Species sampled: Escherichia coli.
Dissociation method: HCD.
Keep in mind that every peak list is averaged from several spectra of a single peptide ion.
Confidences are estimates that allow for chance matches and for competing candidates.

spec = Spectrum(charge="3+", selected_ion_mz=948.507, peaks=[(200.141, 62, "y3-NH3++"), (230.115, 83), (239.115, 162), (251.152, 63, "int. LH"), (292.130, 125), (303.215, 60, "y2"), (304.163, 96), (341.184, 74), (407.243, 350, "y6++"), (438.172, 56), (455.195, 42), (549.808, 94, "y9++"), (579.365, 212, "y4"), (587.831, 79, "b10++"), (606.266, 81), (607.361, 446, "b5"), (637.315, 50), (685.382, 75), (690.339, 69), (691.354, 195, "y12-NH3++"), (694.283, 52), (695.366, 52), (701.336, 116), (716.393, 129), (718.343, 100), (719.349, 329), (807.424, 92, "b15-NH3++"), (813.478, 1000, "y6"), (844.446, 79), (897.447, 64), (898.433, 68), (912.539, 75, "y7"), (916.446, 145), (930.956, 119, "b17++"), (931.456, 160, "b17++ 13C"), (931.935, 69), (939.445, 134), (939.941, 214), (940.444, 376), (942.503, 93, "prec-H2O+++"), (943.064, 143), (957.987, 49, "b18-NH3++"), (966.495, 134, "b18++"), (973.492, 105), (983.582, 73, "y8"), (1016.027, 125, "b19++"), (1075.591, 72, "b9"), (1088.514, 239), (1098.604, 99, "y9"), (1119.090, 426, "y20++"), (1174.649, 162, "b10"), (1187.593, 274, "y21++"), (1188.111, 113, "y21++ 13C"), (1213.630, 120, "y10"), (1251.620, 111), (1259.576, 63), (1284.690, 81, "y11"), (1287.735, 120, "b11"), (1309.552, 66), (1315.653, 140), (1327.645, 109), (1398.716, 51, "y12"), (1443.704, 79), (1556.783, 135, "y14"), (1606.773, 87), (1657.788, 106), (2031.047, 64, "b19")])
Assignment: LKDLHPELEVIGTNADDAVPHYLRK (prob. 99%)
Calculated mass: 2842.4977 Da | Matched intensity: 56% | Bond coverage: 14 of 24 | From protein: Pyridoxal phosphate phosphatase YigL (yigL, P27848) | Residues: 238-262